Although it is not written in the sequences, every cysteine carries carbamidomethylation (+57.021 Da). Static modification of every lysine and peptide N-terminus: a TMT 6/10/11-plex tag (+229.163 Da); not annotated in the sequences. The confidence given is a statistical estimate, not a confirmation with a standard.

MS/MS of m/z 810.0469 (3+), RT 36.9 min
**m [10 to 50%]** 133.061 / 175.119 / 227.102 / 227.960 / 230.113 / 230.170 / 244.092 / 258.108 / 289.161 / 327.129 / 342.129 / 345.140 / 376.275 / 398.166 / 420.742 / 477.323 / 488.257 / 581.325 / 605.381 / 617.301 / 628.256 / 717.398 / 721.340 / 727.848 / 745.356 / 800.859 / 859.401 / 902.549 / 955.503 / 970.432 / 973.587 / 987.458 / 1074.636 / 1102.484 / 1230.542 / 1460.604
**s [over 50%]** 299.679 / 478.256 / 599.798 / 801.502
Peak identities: y1 +R (175.119) | y3 +GG (289.161) | y5 +QA (488.257) | y6 +E (617.301) | y7 +Q (745.356) | y8 +N (859.401) | y9 +Q (987.458) | y10 +D (1102.484) | y11 +Q (1230.542) | b3++ +RPD (299.679) | b5++ +LE (420.742) | b6 +D (955.503) | b6++ (478.256) | b8++ +QD (599.798) | b10++ +QD (721.340) | y9-NH3 (970.432) | b3-NH3 (581.325) | int(QE-CO) (230.113) | int(DQ) (244.092) | int(QE) (258.108) | cleaved tag (230.170)
Interpretation: RPDLEDQDQDQNQEQAGGR
Reliability: 99%
Competing matches: -
Modified residues: only the fixed ones
Theoretical neutral mass: 2427.1214 Da
Mass error: -1.0 ppm
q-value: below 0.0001
Source protein: Very long-chain fatty acid transport protein (Fatp3, Q8SXR7)
Residues: 7-25
Organism: Drosophila melanogaster

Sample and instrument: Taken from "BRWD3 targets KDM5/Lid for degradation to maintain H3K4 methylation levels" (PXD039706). Sample: Drosophila melanogaster. Conditions of this sample: material: embryos; time: 18-24 h after egg laying; extract: anti-HA immunoprecipitation; mixed conditions: BRWD3-HA IP and Oregon-R control IP, 3 replicates each. Peptides were produced with trypsin as the protease. Data were collected with HCD fragmentation on Orbitrap Fusion.